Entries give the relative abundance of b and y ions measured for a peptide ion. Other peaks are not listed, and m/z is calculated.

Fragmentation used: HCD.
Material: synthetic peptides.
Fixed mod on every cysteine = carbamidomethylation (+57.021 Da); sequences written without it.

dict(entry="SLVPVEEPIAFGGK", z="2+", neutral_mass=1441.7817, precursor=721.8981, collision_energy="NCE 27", mz_values=np.array([147.113, 201.123, 204.134, 261.156, 300.192, 397.245, 408.224, 474.245, 479.261, 496.313, 523.779, 572.306, 592.345, 621.840, 625.356, 689.398, 754.398, 818.441, 947.483, 964.535, 1046.552, 1143.604, 1182.641, 1242.673]), intensity_values=np.array([0.33, 34.99, 0.39, 2.47, 9.24, 0.85, 1.78, 0.08, 1.93, 0.30, 0.39, 100.00, 0.24, 10.72, 0.26, 8.78, 0.25, 3.48, 10.74, 0.05, 3.03, 26.93, 0.06, 0.65]), ion=["y1", "b2", "y2", "y3", "b3", "b4", "y4", "y9++", "y5", "b5", "y10++", "y11++", "y6", "y12++", "b6", "y7", "b7", "y8", "y9", "b9", "y10", "y11", "b11", "y12"])

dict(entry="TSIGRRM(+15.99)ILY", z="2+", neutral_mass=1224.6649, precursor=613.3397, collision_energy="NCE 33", mz_values=np.array([182.081, 189.087, 295.165, 302.171, 336.201, 409.719, 466.261, 515.294, 522.803]), intensity_values=np.array([100.00, 61.77, 87.30, 12.44, 53.32, 51.27, 35.25, 19.98, 60.35]), ion=["y1", "b2", "y2", "b3", "b6++", "b7++", "b8++", "b5", "b9++"])

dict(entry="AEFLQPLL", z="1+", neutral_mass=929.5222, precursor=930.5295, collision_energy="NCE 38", mz_values=np.array([132.102, 201.087, 245.186, 342.239, 348.155, 461.239, 470.297, 589.298, 686.351]), intensity_values=np.array([1.18, 100.00, 15.84, 13.51, 69.87, 4.36, 0.34, 0.42, 0.49]), ion=["y1", "b2", "y2", "y3", "b3", "b4", "y4", "b5", "b6"])

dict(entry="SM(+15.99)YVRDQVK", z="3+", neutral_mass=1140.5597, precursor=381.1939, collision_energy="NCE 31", mz_values=np.array([147.113, 235.075, 246.181, 323.188, 372.722, 374.240, 398.138, 454.253, 489.267, 527.771, 645.368, 744.436, 768.334, 896.393, 907.500]), intensity_values=np.array([58.11, 13.83, 12.36, 7.59, 28.42, 5.60, 2.29, 100.00, 9.29, 10.95, 8.70, 12.52, 1.83, 1.23, 2.77]), ion=["y1", "b2", "y2", "y5++", "y6++", "y3", "b3", "y7++", "y4", "y8++", "y5", "y6", "b6", "b7", "y7"])

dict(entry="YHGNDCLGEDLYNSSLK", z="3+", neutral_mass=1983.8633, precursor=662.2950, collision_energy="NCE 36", mz_values=np.array([147.113, 260.197, 294.114, 301.130, 347.229, 358.151, 374.129, 434.261, 548.304, 587.221, 711.367, 747.252, 824.451, 860.336, 917.357, 939.478, 1068.521, 1125.542, 1161.427]), intensity_values=np.array([45.80, 19.49, 18.47, 55.81, 21.17, 12.95, 14.45, 33.84, 44.92, 35.21, 99.22, 100.00, 32.40, 30.15, 13.09, 51.37, 18.19, 38.53, 11.17]), ion=["y1", "y2", "b5++", "b2", "y3", "b3", "b6++", "y4", "y5", "b5", "y6", "b6", "y7", "b7", "b8", "y8", "y9", "y10", "b10"])

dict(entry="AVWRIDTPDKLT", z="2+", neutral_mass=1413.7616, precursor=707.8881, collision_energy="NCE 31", mz_values=np.array([120.066, 171.113, 233.150, 361.245, 421.730, 476.271, 513.293, 573.324, 591.817, 626.377, 648.359, 674.372, 741.404, 842.452, 902.483, 1054.532, 1182.627, 1244.663]), intensity_values=np.array([2.05, 8.57, 8.33, 8.53, 0.99, 1.39, 10.15, 7.05, 6.57, 7.14, 100.00, 6.03, 55.91, 80.22, 1.23, 85.74, 26.29, 1.51]), ion=["y1", "b2", "y2", "y3", "b7++", "y4", "b4", "y5", "b10++", "b5", "b11++", "y6", "b6", "b7", "y8", "b9", "b10", "y10"])

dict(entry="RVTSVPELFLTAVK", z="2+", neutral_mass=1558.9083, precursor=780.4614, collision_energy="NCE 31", mz_values=np.array([147.113, 246.181, 317.218, 385.214, 418.266, 441.756, 444.257, 515.290, 531.350, 543.325, 571.832, 622.356, 657.874, 678.419, 707.409, 769.420, 791.503, 882.504, 1017.598, 1029.573, 1142.657, 1243.704, 1304.746, 1314.742, 1403.814, 1413.810]), intensity_values=np.array([41.50, 39.14, 27.29, 5.14, 33.86, 47.29, 1.30, 69.24, 10.53, 47.29, 28.88, 33.94, 3.89, 8.40, 1.47, 52.05, 5.74, 100.00, 16.93, 72.31, 30.79, 19.09, 1.43, 39.84, 1.77, 24.96]), ion=["y1", "y2", "y3", "b7++", "y4", "b8++", "b4", "b9++", "y5", "b5", "b10++", "b11++", "b12++", "y6", "b13++", "b7", "y7", "b8", "y9", "b9", "b10", "b11", "y12", "b12", "y13", "b13"])